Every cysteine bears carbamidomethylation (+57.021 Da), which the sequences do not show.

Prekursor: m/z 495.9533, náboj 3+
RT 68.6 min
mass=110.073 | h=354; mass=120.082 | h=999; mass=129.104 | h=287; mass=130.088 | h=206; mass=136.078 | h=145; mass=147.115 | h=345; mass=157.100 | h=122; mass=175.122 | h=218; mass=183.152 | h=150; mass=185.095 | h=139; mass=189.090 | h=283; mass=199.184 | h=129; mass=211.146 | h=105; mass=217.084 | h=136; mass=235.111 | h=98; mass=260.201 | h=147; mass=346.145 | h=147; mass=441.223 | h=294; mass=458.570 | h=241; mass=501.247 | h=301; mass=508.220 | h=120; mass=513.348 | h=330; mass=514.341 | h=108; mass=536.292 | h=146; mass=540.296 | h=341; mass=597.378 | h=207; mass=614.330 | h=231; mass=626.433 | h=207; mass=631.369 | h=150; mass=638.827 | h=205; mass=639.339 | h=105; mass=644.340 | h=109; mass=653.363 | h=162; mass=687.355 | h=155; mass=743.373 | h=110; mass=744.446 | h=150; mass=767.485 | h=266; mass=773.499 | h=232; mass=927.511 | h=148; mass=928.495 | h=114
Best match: SPHGILDILVHER (weak, 55%); none of these (weak, 45%)
Ions assigned: 110.073 immonium H; 157.100 a2+; 175.122 y1+; 185.095 b2+; 441.223 y3+; 540.296 y4+

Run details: Organism of origin: Homo sapiens. Sample details: strain: HK-2; material: cells. Digest: trypsin. Data were collected with HCD fragmentation on Q Exactive.